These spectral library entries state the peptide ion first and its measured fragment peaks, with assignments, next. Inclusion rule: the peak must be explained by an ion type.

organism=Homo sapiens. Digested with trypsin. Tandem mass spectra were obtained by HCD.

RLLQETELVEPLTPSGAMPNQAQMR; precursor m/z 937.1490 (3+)
[
175.119 9.38 = y1
183.149 17.11 = internal PL-CO
187.144 9.20 = internal LT-CO
211.144 24.21 = internal PL
215.139 12.02 = internal LT
231.097 28.78 = internal ET
242.113 7.71 = internal PSG
294.181 10.23 = internal PLT-H2O
312.192 33.50 = internal PLT
313.150 18.80 = internal PSGA
326.171 10.16 = internal VEP
422.710 13.84 = y7^2
427.221 21.89 = b7-NH3^2
444.192 11.66 = internal PSGAM
492.282 12.83 = b8^2
541.812 9.99 = b9^2
606.331 8.76 = b10^2
644.298 37.65 = y12^2
694.825 12.61 = y13^2
695.324 12.71 = y13^2 isotope
799.889 10.63 = y15^2
844.409 86.77 = y7
870.473 22.07 = b7
975.458 24.88 = y8
983.556 21.15 = b8
1046.483 9.23 = y9
1082.622 29.74 = b9
1103.513 14.84 = y10
1190.549 12.87 = y11
1211.664 98.63 = b10
1287.591 100.00 = y12
1388.630 9.25 = y13
1421.807 10.75 = b12
1422.811 10.93 = b12 isotope
1504.808 7.17 = b13-H2O
1505.825 9.58 = b13-NH3
1522.852 24.16 = b13
1598.751 8.36 = y15
]
Conf.: 99%